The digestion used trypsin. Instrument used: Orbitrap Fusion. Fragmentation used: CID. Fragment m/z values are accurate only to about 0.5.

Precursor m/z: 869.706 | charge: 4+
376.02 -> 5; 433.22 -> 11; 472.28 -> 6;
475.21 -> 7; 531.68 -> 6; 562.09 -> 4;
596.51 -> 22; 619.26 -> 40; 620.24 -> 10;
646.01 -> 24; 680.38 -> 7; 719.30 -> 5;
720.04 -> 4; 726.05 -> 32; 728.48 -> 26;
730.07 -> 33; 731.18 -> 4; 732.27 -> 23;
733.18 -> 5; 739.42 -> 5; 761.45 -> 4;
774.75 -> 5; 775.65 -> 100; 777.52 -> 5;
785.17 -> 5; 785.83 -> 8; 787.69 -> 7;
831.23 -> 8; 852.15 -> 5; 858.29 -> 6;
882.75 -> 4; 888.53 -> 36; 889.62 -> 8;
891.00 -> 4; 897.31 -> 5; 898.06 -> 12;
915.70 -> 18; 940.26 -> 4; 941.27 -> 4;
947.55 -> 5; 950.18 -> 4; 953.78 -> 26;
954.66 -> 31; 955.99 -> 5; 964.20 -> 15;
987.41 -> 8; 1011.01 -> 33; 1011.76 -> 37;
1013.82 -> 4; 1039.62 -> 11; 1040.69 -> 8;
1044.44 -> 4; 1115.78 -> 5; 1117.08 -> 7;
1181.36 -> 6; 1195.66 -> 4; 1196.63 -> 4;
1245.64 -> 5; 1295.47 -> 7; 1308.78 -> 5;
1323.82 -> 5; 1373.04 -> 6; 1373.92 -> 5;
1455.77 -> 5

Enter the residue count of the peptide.
30 residues.

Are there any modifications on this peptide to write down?
Yes, record a TMT 6/10/11-plex tag on the N-terminus and carbamidomethylation on C11.

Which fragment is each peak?
433.22  y4+
562.09  y5+
619.26  y6+
732.27  y7+
831.23  y8+
888.53  y9+
987.41  y10+
1455.77  y14+
728.48  y14++
785.83  y15++
915.70  y17++
964.20  y18++
475.21  b7++
596.51  b9++
646.01  b10++
726.05  b11++
775.65  b12++
953.78  b15++
1011.01  b16++
1181.36  b19++
620.24  y6+ isotope
733.18  y7+ isotope
889.62  y9+ isotope

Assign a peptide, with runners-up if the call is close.
(tmt)-GNHIVAQLEVC(cam)VPFLNPNEQVGVIGESGNR
How sure: almost certain, 99%

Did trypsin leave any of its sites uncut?
Zero.